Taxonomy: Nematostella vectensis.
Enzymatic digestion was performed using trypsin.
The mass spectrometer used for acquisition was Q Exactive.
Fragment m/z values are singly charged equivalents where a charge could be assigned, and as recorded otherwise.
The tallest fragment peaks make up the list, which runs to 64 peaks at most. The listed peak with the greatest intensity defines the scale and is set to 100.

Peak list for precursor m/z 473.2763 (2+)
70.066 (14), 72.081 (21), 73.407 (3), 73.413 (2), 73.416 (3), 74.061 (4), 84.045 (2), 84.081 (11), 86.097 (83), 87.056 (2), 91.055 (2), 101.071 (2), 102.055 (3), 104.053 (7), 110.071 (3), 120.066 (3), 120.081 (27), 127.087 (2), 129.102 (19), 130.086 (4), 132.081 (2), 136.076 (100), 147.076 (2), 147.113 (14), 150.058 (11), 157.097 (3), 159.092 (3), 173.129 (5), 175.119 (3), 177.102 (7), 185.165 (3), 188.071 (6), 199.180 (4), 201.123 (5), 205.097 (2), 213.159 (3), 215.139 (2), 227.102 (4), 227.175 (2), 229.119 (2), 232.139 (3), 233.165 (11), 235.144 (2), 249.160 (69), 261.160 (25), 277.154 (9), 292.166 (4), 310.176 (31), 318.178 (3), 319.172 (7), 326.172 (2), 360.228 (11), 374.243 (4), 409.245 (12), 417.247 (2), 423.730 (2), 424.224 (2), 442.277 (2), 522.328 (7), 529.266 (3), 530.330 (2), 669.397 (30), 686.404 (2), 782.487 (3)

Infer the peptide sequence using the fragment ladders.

The precursor sits at m/z 473.2763 with charge 2+, so the neutral mass is 944.538 Da.

y-ion series, C-terminus onward, starting at 19.018 (water plus a proton):
y1 147.113: +128.095 = K
y2 310.176: +163.063 = Y
y3 409.245: +99.069 = V
y4 522.328: +113.083 = L/I
y5 669.397: +147.069 = F
y6 782.487: +113.090 = L/I
Gap from the last y ion to MH+: 163.06 = Y

With a proton (1.007) as the starting point, the b ladder from the N-terminus reads:
b2 277.154: +276.147 = tentatively L/I + Y, order unknown
b3 424.224: +147.070 = F

The peptide assignment is YIFLVYK, for which the calculated mass is 944.537 Da. The steps do not tell L from I, so the letters chosen there are not shown by the ladders.

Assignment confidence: 0.99
Peak labels:
Imm-V	72.081
Imm-K-NH3	84.081
Imm-L/I	86.097
Imm-F	120.081
y1-H2O	129.102
y1-NH3	130.086
Imm-Y	136.076
y1	147.113
int LV-CO	185.165
int LV	213.159
int IF-CO	233.165
a2	249.160
int IF	261.160
b2	277.154
y2-H2O	292.166
y2	310.176
int FLV	360.228
int IFL	374.243
y3	409.245
b3	424.224
y4	522.328
y5	669.397
y6	782.487